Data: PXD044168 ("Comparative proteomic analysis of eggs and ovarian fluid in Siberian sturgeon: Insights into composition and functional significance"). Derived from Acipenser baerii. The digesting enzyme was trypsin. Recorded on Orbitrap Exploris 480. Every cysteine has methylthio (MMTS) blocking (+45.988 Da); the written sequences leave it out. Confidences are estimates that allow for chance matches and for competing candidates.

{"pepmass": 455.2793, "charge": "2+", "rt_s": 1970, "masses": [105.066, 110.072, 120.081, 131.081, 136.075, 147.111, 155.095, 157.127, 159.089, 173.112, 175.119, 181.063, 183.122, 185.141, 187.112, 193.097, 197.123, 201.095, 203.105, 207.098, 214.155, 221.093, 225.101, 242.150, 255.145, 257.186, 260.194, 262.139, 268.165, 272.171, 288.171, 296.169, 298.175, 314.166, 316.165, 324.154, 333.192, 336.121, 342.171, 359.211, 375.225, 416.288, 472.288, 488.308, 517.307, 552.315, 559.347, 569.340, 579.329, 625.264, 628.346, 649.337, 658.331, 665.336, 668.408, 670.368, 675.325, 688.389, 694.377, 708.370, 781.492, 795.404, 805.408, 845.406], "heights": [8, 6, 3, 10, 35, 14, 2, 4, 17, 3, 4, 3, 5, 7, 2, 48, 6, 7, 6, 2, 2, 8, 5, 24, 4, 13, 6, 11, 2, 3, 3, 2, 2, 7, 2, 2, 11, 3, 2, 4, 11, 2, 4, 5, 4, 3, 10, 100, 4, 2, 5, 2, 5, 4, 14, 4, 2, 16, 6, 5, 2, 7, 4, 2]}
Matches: {"QLVPSLPR": "firm"}
Modified residues: none
Molecular formula: C41H72N12O11
Calculated mass: 908.5444 Da
Explained intensity: 31%
Bond coverage: 6 of 7
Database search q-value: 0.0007
From protein: Complement C3-like isoform X1 (C3, A0AAD8CN44)
Position in protein: 1160-1167
Order not fixed by the main ion series: S5-L6
Explained peaks: 175.119 [y1], 214.155 [a2], 242.150 [b2], 255.145 [y2-NH3], 272.171 [y2], 298.175 [int. PSL], 472.288 [y4], 552.315 [y5-NH3], 569.340 [y5], 668.408 [y6], 781.492 [y7]
Apparently also in the isolation window: GYEAILDK (2+, m/z 454.74): 147.111 [y1], 221.093 [b2], 262.139 [y2], 375.225 [y3], 488.308 [y4], 559.347 [y5], 688.389 [y6]